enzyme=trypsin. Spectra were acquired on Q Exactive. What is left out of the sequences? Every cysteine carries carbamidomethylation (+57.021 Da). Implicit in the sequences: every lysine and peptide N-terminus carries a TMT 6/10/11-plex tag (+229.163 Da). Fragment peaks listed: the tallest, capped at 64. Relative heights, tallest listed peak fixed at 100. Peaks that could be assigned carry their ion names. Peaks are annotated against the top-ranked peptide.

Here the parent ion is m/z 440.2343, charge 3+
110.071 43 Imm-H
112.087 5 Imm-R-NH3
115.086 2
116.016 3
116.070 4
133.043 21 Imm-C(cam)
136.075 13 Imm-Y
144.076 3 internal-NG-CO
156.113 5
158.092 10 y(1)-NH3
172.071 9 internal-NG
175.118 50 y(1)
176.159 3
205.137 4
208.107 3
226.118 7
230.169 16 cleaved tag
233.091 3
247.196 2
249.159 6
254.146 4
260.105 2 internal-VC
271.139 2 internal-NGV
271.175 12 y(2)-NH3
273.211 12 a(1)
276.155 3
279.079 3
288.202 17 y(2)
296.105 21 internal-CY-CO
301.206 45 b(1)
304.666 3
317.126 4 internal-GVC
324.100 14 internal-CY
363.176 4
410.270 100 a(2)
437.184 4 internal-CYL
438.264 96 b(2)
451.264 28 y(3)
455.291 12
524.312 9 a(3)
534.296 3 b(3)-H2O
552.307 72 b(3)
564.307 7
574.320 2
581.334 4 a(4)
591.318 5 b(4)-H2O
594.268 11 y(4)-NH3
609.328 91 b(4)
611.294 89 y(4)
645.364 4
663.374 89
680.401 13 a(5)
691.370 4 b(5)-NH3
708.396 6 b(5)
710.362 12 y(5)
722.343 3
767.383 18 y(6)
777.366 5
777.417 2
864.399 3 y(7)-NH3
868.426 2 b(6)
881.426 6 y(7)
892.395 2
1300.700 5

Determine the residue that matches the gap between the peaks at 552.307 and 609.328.
The residue matching the gap of 57.021 is glycine (G), residue mass 57.021.

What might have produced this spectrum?
AHNGVCYLR
How sure: 99%

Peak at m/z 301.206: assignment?
That peak, m/z 301.206, is b(1): the first residue (A), charge 1+.

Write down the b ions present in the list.
b1, b2, b3, b4, b5 and b6.

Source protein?
Probable glutamine--tRNA ligase (NEMVEDRAFT_v1g167786, A7S8N2), residues 293 to 301.